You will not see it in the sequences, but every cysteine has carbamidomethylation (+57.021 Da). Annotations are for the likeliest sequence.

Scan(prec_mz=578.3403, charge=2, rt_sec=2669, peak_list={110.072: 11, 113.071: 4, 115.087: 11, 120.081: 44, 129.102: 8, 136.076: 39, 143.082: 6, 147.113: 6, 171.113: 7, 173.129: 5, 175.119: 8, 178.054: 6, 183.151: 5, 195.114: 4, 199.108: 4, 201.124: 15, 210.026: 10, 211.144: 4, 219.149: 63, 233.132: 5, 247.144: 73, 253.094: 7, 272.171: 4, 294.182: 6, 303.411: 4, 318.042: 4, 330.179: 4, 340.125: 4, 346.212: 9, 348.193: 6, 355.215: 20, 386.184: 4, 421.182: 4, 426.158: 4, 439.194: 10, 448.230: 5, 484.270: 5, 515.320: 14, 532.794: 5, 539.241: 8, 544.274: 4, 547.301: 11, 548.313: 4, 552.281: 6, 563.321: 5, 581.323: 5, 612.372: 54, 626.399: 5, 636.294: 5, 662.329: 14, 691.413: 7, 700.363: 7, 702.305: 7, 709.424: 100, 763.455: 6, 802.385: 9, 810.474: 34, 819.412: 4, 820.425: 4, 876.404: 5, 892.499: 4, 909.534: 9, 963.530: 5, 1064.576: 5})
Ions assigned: 147.113 y1 | 515.320 y5 | 612.372 y6 | 709.424 y7 | 355.215 y7++ | 810.474 y8 | 909.534 y9 | 247.144 b2 | 346.212 b3 | 129.102 y1-H2O | 691.413 y7-H2O | 219.149 a2 | 171.113 internal GL | 173.129 internal VT-CO | 195.114 internal PP | 199.108 internal TP | 201.124 internal VT | 330.179 internal FVT-H2O | 348.193 internal FVT | 563.321 internal PPPGLT | 120.081 F immonium
Potential peptides:
1. VFVTPPPGLTK - secure
Mods: none
Calculated monoisotopic mass: 1154.6699 Da
Precursor mass error: -3.4 ppm
Share of listed intensity explained: 63%
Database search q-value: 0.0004
Residues whose order the peaks leave open: V1-F2, P7-T10

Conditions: enzyme=trypsin. Note that the data were acquired on Q Exactive with HCD fragmentation.